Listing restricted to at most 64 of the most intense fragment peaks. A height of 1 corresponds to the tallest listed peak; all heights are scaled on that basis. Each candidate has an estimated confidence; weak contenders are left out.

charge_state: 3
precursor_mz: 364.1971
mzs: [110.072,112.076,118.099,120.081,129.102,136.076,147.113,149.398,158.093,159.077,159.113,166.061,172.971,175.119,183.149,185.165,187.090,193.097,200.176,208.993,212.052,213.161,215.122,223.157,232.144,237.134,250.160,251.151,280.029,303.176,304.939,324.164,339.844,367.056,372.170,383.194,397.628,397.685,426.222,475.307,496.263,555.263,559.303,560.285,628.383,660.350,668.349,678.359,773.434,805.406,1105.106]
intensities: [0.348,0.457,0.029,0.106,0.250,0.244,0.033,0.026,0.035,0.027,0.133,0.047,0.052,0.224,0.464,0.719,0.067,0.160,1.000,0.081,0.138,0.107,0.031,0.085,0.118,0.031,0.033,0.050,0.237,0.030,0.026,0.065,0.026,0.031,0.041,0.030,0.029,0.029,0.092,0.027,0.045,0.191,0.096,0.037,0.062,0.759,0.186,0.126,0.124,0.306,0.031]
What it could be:
1. VSVHLEGHGR, probability 0.99
Mods: none | Chemical formula: C46H75N17O14 | Theoretical neutral mass: 1089.5679 Da | Mass error: +1.4 ppm | Matched intensity: 22% | Bonds covered: 7 of 9 | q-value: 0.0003 | Protein: Surfactin synthase subunit 1 (srfAA, P27206) | Position in protein: 3389-3398 | Species: Bacillus subtilis | Order taken from the database: S2-V3, G7-H8
Peak labels: 110.07 immonium H; 158.09 y1-17; 159.11 a2; 175.12 y1; 232.14 y2; 426.22 y4; 496.26 y9^2; 555.26 y5; 668.35 y6; 805.41 y7

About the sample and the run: Source organism: Bacillus subtilis subsp. subtilis str. 168. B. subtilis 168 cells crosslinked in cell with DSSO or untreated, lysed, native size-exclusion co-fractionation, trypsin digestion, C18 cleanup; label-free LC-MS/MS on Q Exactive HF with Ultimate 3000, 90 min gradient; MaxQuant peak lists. Experimental condition: strain: 168. The peptides result from digestion with trypsin.